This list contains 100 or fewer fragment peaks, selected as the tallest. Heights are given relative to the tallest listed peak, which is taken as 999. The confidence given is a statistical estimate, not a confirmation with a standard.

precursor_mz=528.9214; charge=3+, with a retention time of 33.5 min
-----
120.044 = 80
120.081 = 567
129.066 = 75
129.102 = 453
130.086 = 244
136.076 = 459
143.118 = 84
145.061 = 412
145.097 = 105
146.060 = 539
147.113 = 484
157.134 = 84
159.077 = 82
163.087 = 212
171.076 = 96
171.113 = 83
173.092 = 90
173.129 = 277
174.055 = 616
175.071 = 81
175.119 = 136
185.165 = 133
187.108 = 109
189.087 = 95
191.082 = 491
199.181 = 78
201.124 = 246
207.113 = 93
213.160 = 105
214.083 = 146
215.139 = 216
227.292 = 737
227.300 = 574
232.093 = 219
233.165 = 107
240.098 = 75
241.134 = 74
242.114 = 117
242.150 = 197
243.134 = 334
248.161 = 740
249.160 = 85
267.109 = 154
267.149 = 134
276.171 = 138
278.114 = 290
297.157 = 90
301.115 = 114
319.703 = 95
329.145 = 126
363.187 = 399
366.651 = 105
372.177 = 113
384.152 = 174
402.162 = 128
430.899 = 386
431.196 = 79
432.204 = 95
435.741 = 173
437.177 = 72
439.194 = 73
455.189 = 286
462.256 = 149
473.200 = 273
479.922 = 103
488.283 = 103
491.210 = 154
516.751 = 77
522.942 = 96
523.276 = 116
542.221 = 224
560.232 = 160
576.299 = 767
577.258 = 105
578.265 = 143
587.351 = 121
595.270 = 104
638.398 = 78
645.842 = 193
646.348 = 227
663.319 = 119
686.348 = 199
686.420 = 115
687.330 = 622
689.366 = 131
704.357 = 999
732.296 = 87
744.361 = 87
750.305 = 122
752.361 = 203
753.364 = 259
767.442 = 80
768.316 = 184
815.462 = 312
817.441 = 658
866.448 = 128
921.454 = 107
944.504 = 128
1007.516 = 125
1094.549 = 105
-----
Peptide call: SGSSTASW(+3.99)IQNVDTK (0.90)
PTMs: oxidation to kynurenine on W8
Chemical formula: C65H105N19O27
Mass error: -0.2 ppm
Cleavages seen: 11 of 14
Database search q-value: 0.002
Species: Homo sapiens
What each peak is: y1 at 147.113 | y2 at 248.161 | y3 at 363.187 | y4 at 462.256 | y5 at 576.299 | y6 at 704.357 | y7 at 817.441 | y8 at 1007.516 | y9 at 1094.549 | b2 at 145.061 | b3 at 232.093 | b6 at 491.210 | b8 at 768.316 | y1-H2O at 129.102 | y1-NH3 at 130.086 | y3-H2O^2 at 173.092 | y6-H2O at 686.348 | y6-NH3 at 687.330 | b3-H2O at 214.083 | b4-H2O at 301.115 | b5-H2O at 402.162 | b6-H2O at 473.200 | b7-H2O at 560.232 | b8-H2O at 750.305 | internal NVD at 329.145

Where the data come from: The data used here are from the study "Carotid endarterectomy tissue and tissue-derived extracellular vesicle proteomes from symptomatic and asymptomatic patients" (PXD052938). The sample comes from Homo sapiens. Digestion enzyme: trypsin. The spectra come from Orbitrap Exploris 480, and fragmentation was by HCD.